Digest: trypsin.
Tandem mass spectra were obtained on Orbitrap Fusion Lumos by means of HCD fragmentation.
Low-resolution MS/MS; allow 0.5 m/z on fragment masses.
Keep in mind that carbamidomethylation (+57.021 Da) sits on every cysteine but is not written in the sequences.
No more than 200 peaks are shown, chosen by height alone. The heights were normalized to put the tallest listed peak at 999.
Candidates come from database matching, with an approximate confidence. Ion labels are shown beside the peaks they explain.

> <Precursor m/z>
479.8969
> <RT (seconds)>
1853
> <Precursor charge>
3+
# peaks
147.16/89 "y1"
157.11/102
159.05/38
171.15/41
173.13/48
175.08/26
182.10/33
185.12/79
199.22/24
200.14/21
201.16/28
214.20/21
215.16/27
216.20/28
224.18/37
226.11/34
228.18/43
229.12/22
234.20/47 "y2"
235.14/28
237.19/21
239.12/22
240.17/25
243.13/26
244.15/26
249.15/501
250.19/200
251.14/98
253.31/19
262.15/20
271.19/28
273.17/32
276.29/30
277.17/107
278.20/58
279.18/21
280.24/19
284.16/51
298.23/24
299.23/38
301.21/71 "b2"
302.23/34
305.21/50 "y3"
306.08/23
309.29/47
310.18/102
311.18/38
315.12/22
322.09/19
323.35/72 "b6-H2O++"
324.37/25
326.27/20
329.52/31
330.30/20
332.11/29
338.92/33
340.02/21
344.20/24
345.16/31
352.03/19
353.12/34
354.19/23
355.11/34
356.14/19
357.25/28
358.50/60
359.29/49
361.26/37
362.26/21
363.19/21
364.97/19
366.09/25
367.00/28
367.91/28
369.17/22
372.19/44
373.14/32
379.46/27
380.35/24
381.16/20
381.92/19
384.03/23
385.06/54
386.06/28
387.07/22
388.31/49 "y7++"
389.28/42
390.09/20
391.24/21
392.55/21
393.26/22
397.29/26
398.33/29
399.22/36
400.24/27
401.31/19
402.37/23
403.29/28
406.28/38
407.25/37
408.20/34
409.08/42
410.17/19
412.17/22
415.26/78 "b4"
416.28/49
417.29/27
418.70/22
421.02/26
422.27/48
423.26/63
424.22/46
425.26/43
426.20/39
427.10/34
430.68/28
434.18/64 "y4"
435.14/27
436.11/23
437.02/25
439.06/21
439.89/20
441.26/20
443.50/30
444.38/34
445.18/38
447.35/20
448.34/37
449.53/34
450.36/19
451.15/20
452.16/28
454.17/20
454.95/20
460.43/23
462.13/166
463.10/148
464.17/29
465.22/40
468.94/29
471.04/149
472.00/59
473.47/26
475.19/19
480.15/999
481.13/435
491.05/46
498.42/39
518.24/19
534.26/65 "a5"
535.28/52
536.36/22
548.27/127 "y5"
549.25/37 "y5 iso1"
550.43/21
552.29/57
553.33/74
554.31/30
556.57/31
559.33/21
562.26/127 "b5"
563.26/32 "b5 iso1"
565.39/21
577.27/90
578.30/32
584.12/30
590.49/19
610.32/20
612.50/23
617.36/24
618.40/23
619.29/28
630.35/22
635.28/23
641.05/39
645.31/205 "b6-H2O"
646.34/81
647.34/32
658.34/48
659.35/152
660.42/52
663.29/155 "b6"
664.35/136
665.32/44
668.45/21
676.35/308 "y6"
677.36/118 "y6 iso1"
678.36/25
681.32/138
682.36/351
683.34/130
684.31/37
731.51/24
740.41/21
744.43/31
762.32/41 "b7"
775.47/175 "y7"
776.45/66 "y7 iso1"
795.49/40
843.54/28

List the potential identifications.
HYGGFTVQNEASK, probability 0.99